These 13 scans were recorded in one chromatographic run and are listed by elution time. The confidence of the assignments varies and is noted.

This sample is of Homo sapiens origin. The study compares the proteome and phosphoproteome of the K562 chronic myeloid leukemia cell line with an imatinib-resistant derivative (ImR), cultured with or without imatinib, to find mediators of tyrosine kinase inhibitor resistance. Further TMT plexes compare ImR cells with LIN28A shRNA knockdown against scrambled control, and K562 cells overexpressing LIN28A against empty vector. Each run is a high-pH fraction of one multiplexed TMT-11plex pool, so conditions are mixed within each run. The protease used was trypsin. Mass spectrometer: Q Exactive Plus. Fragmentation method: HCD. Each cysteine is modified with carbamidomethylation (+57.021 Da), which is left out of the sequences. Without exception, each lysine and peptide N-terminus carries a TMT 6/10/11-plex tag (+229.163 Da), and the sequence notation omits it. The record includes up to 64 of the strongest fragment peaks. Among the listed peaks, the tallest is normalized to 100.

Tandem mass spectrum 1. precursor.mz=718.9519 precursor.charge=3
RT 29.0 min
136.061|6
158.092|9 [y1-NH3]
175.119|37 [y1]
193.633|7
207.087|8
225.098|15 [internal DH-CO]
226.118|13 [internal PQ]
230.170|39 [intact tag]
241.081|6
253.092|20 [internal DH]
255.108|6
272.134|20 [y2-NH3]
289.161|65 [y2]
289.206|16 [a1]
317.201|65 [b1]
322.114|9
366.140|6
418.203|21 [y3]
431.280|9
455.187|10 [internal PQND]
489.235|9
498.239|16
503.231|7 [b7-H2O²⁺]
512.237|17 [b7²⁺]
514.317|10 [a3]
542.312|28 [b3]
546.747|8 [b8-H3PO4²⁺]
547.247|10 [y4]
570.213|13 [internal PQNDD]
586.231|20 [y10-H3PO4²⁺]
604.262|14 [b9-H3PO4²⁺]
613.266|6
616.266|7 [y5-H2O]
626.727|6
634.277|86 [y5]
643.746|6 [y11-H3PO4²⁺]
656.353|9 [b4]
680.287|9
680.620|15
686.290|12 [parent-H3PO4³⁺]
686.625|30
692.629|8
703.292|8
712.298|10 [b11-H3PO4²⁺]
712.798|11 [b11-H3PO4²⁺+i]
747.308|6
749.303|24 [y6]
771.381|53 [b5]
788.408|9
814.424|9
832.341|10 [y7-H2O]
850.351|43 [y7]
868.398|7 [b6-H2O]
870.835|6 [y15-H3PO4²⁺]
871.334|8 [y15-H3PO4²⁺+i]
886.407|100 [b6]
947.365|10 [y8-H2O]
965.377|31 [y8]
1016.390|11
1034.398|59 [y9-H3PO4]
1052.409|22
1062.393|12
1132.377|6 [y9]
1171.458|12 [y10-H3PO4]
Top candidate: SPQNDDHS[+79.9663]DTDSEENR - high
Monoisotopic mass: 2153.8338 Da | Bonds covered: 14 of 15 | Order taken from the database: P2-Q3

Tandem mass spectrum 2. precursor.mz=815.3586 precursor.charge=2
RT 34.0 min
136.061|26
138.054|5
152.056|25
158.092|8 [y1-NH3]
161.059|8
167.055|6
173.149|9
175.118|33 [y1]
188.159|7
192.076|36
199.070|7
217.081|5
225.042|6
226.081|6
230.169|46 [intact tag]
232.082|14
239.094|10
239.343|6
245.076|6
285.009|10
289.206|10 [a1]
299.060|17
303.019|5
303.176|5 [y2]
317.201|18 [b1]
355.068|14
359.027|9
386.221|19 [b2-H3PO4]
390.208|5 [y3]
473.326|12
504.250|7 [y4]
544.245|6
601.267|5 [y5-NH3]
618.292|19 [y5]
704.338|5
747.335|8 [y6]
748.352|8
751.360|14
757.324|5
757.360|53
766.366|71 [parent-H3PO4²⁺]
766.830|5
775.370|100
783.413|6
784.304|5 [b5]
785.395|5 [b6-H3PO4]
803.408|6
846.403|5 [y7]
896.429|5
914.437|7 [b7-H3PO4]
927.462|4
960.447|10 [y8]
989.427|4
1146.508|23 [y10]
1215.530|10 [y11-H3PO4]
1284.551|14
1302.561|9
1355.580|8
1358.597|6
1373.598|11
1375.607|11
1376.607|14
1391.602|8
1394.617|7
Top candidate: SS[+79.9663]GENVENNSQR - high
Monoisotopic mass: 1628.6994 Da | Bonds covered: 10 of 11 | Order taken from the database: G3-E4

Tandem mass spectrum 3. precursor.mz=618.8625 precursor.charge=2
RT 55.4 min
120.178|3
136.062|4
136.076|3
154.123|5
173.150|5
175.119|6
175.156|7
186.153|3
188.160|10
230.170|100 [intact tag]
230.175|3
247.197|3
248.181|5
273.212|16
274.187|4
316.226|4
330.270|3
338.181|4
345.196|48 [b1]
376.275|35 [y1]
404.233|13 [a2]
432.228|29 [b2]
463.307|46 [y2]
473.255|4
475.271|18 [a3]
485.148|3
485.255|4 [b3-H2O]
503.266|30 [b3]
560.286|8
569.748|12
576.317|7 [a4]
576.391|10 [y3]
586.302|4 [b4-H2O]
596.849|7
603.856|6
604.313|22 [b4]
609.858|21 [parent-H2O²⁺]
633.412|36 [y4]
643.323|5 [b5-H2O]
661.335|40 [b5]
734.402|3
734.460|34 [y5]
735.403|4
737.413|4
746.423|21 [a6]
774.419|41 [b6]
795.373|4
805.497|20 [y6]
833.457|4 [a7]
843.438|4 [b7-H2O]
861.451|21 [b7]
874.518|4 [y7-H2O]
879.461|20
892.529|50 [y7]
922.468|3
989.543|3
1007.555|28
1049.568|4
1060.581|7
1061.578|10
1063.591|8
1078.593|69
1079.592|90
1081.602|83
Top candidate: DSATGLSK - high
Monoisotopic mass: 1235.7127 Da | Bonds covered: 7 of 7 | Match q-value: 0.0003 | Order taken from the database: none

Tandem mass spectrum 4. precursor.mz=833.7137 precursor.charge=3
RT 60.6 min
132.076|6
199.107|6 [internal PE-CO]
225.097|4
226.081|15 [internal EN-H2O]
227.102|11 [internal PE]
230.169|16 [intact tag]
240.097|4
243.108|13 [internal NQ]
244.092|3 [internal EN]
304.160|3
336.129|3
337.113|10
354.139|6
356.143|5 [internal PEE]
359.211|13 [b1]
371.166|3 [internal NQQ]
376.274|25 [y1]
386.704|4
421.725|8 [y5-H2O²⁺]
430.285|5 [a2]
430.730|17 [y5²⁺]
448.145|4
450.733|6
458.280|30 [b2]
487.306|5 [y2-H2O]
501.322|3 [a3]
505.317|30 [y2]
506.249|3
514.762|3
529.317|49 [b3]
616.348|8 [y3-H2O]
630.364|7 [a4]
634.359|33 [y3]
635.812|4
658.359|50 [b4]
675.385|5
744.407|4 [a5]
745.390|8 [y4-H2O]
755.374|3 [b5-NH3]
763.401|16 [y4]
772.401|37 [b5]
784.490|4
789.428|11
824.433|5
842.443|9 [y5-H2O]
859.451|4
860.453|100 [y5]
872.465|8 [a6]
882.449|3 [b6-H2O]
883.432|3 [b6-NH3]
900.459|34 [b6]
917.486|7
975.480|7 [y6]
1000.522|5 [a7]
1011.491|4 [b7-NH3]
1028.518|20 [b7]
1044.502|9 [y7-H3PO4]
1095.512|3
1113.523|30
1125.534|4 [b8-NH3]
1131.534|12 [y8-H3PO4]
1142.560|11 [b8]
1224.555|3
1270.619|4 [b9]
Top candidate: EVAENQQNQSS[+79.9663]DPEEEK - fairly high; EVAENQQNQS[+79.9663]SDPEEEK - very low
These differ only in where the modification sits.
Monoisotopic mass: 2498.1216 Da | Bonds covered: 15 of 16 | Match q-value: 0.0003 | Order taken from the database: S10-S11

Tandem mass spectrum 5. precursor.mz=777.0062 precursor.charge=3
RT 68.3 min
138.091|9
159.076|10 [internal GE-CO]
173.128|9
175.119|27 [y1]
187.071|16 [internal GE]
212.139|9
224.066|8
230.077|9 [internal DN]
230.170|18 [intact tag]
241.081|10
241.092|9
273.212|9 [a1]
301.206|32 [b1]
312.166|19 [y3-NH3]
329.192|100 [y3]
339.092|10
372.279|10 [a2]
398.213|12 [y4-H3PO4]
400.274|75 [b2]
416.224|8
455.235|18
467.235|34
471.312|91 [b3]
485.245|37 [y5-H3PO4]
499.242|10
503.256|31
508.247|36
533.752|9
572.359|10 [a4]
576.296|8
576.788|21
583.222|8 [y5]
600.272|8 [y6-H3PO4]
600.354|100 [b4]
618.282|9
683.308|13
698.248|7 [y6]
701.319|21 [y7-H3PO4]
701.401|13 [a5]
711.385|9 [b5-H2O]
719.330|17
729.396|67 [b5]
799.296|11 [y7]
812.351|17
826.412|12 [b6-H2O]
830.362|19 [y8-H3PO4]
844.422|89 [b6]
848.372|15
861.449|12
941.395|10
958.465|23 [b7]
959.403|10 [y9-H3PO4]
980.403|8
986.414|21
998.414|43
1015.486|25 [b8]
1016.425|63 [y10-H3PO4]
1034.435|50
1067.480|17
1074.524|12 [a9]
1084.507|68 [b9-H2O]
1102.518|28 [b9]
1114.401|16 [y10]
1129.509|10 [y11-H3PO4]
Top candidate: AVAEEDNGSIGEETDSS[+79.9663]PGR - medium; AVAEEDNGSIGEETDS[+79.9663]SPGR - very low
These differ only in where the modification sits.

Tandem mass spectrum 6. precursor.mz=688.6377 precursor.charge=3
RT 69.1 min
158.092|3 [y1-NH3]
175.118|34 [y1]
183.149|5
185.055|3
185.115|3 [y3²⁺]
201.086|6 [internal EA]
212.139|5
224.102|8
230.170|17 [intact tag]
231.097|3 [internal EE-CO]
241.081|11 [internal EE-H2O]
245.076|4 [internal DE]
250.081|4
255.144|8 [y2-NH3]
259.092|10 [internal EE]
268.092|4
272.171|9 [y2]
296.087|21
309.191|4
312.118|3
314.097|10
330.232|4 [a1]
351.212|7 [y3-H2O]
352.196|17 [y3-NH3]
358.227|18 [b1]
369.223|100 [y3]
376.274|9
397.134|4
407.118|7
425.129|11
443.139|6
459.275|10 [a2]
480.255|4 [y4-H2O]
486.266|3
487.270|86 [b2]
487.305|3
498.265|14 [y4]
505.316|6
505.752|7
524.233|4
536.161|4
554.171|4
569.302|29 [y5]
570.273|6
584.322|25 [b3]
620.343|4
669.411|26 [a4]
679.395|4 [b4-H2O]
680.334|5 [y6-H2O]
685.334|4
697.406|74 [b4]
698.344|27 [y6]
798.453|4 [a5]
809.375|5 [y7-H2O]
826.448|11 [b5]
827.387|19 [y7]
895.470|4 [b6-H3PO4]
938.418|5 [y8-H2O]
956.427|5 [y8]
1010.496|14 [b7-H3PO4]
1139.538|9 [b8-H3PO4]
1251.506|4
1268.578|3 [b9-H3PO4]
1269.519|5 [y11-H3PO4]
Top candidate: QEPIES[+79.9663]DEEEAEPPR - high
Monoisotopic mass: 2062.8935 Da | Bonds covered: 13 of 14 | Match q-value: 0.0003 | Order taken from the database: S6-D7

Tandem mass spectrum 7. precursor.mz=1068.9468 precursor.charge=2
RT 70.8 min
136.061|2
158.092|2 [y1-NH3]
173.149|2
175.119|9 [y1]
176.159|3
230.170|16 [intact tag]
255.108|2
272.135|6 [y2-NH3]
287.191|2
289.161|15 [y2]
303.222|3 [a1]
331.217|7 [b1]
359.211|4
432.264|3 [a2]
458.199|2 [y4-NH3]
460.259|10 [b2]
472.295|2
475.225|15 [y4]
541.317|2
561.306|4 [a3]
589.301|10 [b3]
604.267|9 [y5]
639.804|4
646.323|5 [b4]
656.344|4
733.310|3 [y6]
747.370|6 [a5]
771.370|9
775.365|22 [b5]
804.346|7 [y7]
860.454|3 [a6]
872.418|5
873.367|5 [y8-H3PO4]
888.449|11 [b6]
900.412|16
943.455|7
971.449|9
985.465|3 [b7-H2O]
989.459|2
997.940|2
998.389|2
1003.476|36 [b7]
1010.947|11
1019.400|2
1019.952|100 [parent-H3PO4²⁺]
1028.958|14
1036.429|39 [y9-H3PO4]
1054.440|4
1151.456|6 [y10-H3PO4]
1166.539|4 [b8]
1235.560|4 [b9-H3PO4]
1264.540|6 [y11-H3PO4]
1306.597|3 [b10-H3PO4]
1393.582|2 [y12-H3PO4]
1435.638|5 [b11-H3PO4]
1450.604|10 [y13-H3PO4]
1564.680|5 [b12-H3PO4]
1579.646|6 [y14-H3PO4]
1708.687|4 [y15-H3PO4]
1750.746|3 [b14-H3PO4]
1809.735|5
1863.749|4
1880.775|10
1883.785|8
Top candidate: TEEGEIDYS[+79.9663]AEEGENR - high
Monoisotopic mass: 2135.8735 Da | Bonds covered: 14 of 15 | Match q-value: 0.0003 | Order taken from the database: G13-E14

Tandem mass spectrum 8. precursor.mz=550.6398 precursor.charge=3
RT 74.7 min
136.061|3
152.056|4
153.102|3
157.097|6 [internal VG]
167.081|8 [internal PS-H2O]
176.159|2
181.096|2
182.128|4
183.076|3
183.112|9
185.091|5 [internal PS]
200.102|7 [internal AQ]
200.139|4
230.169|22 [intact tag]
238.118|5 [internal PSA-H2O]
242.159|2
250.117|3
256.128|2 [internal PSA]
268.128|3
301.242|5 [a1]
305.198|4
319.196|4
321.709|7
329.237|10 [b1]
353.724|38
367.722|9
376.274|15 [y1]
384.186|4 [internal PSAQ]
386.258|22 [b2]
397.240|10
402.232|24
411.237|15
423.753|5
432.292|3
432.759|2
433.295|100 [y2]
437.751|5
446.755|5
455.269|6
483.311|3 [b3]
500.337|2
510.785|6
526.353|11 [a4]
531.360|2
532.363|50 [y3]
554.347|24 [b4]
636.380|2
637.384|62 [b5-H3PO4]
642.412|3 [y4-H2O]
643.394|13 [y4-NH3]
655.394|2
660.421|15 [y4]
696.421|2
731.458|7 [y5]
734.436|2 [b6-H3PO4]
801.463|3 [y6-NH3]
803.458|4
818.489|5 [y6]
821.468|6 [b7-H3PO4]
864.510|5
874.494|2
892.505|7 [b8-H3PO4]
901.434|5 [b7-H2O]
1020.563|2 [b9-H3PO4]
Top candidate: VGPAT[+79.9663]PSAQVGK - high
Monoisotopic mass: 1648.8955 Da | Bonds covered: 10 of 11 | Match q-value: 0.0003 | Order taken from the database: T5-P6

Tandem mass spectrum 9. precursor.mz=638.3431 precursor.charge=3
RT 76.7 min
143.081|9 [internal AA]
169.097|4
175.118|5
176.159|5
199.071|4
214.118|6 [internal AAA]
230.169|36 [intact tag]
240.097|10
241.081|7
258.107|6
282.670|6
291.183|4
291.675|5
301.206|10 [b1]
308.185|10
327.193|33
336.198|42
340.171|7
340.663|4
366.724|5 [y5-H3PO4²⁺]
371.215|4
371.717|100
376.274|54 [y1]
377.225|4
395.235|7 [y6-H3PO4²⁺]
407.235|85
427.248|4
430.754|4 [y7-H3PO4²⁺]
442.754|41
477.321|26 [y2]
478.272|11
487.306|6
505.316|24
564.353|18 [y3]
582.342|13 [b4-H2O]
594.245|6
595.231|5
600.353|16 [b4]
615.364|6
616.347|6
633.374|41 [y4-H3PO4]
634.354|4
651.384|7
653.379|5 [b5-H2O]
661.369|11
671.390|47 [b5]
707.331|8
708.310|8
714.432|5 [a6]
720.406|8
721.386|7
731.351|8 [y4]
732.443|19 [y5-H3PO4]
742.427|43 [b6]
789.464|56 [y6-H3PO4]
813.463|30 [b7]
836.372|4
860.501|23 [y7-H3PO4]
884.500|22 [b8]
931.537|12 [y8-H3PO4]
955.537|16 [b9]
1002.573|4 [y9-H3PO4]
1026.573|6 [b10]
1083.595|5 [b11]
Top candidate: APTTAAAAAAGVS[+79.9663]STK - high
Monoisotopic mass: 1912.0073 Da | Bonds covered: 13 of 15 | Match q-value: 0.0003 | Order taken from the database: P2-T4

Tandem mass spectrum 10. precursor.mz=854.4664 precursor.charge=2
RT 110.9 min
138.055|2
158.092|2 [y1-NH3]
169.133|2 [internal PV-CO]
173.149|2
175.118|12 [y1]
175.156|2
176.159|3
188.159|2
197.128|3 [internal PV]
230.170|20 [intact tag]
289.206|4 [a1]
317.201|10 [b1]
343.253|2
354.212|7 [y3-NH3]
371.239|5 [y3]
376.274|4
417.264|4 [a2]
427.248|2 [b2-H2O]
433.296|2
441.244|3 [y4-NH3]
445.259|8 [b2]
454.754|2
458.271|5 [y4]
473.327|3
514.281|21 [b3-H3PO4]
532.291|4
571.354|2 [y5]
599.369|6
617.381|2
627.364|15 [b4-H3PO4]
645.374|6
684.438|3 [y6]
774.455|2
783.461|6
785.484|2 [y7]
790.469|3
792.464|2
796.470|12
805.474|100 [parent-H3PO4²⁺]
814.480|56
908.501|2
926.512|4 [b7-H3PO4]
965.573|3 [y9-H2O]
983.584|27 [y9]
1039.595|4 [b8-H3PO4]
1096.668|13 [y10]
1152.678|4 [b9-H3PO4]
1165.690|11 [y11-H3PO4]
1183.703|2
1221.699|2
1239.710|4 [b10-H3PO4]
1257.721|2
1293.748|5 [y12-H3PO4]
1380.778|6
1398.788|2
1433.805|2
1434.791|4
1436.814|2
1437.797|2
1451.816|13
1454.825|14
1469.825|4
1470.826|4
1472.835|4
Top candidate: SQS[+79.9663]LPTTLLSPVR - high
Monoisotopic mass: 1706.9171 Da | Bonds covered: 10 of 12 | Order taken from the database: P5-T6, P11-V12

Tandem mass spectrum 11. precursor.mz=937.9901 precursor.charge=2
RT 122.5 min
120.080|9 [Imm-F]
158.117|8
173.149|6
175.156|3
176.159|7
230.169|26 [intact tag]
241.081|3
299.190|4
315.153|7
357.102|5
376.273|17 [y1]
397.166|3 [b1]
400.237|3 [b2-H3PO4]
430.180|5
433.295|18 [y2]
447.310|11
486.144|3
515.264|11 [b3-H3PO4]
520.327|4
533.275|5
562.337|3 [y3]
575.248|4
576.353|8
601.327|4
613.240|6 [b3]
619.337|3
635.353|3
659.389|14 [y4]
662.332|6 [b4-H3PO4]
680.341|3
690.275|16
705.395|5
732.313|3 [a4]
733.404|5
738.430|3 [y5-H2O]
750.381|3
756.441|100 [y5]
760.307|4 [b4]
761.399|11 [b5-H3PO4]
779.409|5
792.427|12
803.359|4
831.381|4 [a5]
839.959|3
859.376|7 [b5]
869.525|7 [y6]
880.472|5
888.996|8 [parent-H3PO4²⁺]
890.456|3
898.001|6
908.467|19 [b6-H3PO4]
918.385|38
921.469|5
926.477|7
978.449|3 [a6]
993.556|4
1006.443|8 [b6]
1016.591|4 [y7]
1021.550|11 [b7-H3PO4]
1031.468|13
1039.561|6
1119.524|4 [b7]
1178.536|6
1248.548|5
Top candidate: S[+79.9663]TDFVFIPPEGK - fairly high
Monoisotopic mass: 1873.9633 Da | Bonds covered: 10 of 11 | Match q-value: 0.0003 | Order taken from the database: T2-D3

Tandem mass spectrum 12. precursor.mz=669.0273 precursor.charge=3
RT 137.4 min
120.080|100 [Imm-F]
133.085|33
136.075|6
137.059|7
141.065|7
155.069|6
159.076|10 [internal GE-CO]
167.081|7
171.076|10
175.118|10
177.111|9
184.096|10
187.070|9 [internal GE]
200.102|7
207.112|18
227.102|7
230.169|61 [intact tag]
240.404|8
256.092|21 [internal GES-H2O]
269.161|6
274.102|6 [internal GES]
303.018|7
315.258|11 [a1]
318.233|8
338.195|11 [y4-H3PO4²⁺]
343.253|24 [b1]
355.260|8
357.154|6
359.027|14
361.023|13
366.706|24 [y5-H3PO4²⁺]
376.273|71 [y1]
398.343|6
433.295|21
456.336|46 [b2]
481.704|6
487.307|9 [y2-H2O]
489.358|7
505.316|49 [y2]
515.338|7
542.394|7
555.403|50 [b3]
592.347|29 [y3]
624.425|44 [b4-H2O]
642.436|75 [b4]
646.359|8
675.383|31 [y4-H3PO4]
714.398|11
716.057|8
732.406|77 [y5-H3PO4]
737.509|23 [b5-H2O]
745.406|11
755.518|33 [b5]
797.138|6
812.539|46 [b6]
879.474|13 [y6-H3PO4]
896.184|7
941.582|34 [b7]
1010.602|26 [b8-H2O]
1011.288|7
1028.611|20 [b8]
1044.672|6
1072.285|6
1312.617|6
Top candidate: ILVSIGESFGT[+79.9663]SEK - fairly high
Monoisotopic mass: 2004.0586 Da | Bonds covered: 11 of 13 | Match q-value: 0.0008 | Order taken from the database: F9-T11

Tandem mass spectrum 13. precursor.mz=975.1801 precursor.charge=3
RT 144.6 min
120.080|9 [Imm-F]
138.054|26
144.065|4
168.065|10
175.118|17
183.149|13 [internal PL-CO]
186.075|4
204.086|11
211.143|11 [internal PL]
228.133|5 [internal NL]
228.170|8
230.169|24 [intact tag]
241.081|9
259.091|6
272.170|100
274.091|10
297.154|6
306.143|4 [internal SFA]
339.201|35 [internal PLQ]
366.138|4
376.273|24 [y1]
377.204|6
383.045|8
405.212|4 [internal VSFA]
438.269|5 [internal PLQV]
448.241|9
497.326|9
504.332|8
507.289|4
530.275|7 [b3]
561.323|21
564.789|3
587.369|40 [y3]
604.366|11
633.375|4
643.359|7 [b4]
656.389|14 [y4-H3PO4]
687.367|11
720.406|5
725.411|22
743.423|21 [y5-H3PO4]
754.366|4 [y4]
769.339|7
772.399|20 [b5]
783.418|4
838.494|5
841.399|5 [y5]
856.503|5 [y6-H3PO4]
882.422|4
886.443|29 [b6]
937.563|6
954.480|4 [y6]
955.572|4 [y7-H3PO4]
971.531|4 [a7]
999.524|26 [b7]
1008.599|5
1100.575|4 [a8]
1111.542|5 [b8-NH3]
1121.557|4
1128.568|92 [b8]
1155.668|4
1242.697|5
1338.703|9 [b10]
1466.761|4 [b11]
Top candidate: GENLENIEPLQVSFAVLSS[+79.9663]PNK - high
Monoisotopic mass: 2922.5145 Da | Bonds covered: 13 of 21 | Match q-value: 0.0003 | Order taken from the database: G1-N3, P9-L10, V12-V16, P20-N21